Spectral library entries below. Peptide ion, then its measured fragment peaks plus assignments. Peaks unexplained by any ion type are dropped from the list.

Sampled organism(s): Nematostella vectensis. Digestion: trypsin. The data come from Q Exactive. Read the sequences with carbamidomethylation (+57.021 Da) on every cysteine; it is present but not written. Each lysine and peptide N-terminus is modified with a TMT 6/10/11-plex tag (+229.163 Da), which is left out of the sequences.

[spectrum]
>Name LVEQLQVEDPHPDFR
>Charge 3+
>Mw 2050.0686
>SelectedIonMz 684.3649
       m/z         RA      label
================================
   101.071       0.38     imm(Q)
   102.055       0.11     imm(E)
   110.071       0.28     imm(H)
   112.087       0.04 imm(R-NH3)
   120.081       0.10     imm(F)
   158.092       0.05   y(1)-NH3
   175.119       0.32       y(1)
   207.124       0.12 internal PH-CO
   213.086       0.03 internal DP
   229.118       0.04 internal VE
   230.170       0.17 intact tag
   235.118       0.44 internal PH
   242.150       0.07 internal QL
   305.161       0.04   y(2)-NH3
   315.260       0.04       a(1)
   322.186       1.00       y(2)
   343.253       0.14       b(1)
   344.145       0.04 internal VED
   350.146       0.03 internal DPH
   357.177       0.03 internal VEQ
   360.155       0.04 internal PDF
   414.326       0.03       a(2)
   442.322       0.26       b(2)
   447.197       0.07 internal DPHP
   517.241       0.06   y(4)-NH3
   534.266       0.43       y(4)
   543.369       0.03       a(3)
   571.364       0.37       b(3)
   671.326       0.16       y(5)
   671.429       0.08       a(4)
   699.423       0.78       b(4)
   768.377       0.91       y(6)
   784.511       0.06       a(5)
   812.507       0.23       b(5)
   883.405       0.03       y(7)
   912.571       0.03       a(6)
   940.564       0.18       b(6)
  1012.441       0.06       y(8)
  1039.633       0.05       b(7)
  1111.512       0.04       y(9)
  1283.700       0.08       b(9)
Certainty: 99%

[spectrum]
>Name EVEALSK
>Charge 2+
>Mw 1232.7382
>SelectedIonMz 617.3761
       m/z         RA      label
================================
   102.055       0.06     imm(E)
   230.169       1.00 intact tag
   331.216       0.16       a(1)
   359.211       0.49       b(1)
   376.274       0.27       y(1)
   430.285       0.09       a(2)
   458.280       0.18       b(2)
   463.306       0.28       y(2)
   559.328       0.05       a(3)
   576.389       0.15       y(3)
   587.321       0.31       b(3)
   608.370       0.08 precursor-H2O(2+)
   647.426       0.21       y(4)
   658.359       0.29       b(4)
   771.441       0.25       b(5)
   776.468       0.21       y(5)
   858.474       0.08       b(6)
   875.537       0.21       y(6)
Certainty: 99%

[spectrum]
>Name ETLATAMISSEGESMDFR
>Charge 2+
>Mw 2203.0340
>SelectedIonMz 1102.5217
       m/z         RA      label
================================
   120.081       0.05     imm(F)
   175.118       0.20       y(1)
   230.169       0.36 intact tag
   305.160       0.07   y(2)-NH3
   322.186       1.00       y(2)
   331.217       0.09       a(1)
   359.211       0.24       b(1)
   420.186       0.05   y(3)-NH3
   432.264       0.05       a(2)
   460.259       0.21       b(2)
   545.348       0.10       a(3)
   573.344       0.19       b(3)
   616.385       0.04       a(4)
   644.380       0.23       b(4)
   655.285       0.07       y(5)
   727.418       0.07   b(5)-H2O
   745.427       0.13       b(5)
   798.455       0.09   b(6)-H2O
   816.464       0.22       b(6)
   841.347       0.15       y(7)
   947.504       0.22       b(7)
  1057.418       0.05       y(9)
  1060.583       0.13       b(8)
  1093.508       0.11 precursor-H2O(2+)
  1144.453       0.13      y(10)
  1147.620       0.06       b(9)
  1257.535       0.07      y(11)
  1388.574       0.11      y(12)
  1459.610       0.12      y(13)
  1549.756       0.04      b(13)
  1560.666       0.13      y(14)
  1631.692       0.11      y(15)
  1845.813       0.07      y(17)
  1882.839       0.06      b(16)
Certainty: 99%